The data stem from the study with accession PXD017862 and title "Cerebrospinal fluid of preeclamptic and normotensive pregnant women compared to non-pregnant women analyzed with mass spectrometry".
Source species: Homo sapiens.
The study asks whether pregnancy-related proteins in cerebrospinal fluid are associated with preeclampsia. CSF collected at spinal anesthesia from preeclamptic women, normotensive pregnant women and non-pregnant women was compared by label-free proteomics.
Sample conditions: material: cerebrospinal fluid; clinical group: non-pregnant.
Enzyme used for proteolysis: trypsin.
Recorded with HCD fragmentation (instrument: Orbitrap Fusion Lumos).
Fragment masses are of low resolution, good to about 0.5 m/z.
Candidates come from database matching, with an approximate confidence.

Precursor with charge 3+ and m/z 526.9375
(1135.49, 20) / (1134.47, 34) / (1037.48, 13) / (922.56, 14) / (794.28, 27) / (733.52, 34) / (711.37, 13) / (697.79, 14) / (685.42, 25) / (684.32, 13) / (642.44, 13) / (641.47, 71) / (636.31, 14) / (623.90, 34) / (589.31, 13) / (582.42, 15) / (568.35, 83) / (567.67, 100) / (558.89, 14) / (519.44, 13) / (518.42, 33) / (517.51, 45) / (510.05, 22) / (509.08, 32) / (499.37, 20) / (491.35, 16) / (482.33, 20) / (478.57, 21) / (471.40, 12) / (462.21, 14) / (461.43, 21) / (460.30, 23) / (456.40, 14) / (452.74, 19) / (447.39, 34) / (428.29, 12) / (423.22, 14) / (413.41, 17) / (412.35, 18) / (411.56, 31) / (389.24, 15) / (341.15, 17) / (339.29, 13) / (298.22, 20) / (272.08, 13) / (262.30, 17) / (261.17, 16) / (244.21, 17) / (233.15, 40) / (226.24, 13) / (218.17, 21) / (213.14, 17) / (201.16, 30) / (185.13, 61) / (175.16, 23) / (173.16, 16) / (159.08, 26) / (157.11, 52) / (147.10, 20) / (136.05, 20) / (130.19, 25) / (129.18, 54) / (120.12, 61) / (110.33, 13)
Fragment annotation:
147.10,y1 +K
218.17,y2 +A
636.31,y5 +WCE
794.28,y7 +SA
922.56,y8 +K
1037.48,y9 +D
1134.47,y10 +P
567.67,y10++
641.47,y11++ +F
697.79,y12++ +L
733.52,y13++ +A
185.13,b2 +LA
298.22,b3 +L
129.18,y1-H2O
558.89,y10-H2O++
157.11,a2
120.12,immonium F
159.08,immonium W
1135.49,y10 isotope
First choice: LALFPDKSAWCEAK
Chance of being right: 0.99
Lower-ranked matches: none
Modified residues: none
Molecular formula: C73H111N17O20S
Theoretical neutral mass: 1577.7912 Da
Precursor error: -0.3 ppm
Share of listed intensity explained: 41%
Cleavages seen: 10 of 13
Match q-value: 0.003
Source protein: Neuroblastoma suppressor of tumorigenicity 1 (NBL1, P41271)
Location: 25-38
Organism: Homo sapiens
Measured neutral mass: 1577.791 Da
Residues whose order the peaks leave open: S8-A9, W10-E12